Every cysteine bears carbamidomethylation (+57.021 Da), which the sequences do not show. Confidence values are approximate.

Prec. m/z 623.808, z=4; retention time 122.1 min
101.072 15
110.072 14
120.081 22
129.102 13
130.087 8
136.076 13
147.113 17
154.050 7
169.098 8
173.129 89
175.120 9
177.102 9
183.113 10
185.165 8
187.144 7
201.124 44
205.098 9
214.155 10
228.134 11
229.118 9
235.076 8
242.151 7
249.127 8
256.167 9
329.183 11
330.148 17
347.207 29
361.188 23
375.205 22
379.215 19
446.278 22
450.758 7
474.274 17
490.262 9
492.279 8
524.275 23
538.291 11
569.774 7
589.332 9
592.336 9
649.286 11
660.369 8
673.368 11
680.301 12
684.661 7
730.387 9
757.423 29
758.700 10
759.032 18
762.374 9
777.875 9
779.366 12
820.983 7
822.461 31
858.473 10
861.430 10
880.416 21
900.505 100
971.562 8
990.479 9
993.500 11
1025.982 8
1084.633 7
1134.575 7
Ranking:
- SIQLVEMHHGPSSVEMGHELFK, probability 90%
Mods: none
Chemical formula: C109H170N30O33S2
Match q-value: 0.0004
Observed mass: 2491.203 Da
What each peak is:
ion	m/z
y1	147.11
y5	673.37
y6	730.39
y7	861.43
y8	990.48
y14++	777.88
y18++	1025.98
b2	201.12
b3	329.18
y1-H2O	129.10
y1-NH3	130.09
b2-H2O	183.11
a2	173.13
imm Q	101.07
imm H	110.07
imm F	120.08

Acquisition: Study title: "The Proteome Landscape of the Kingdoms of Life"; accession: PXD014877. Recorded for this sample: organism: Gallus gallus; fraction: high-pH fraction 7. Digestion was done with trypsin. Precursors were fragmented using HCD; instrument: Q Exactive.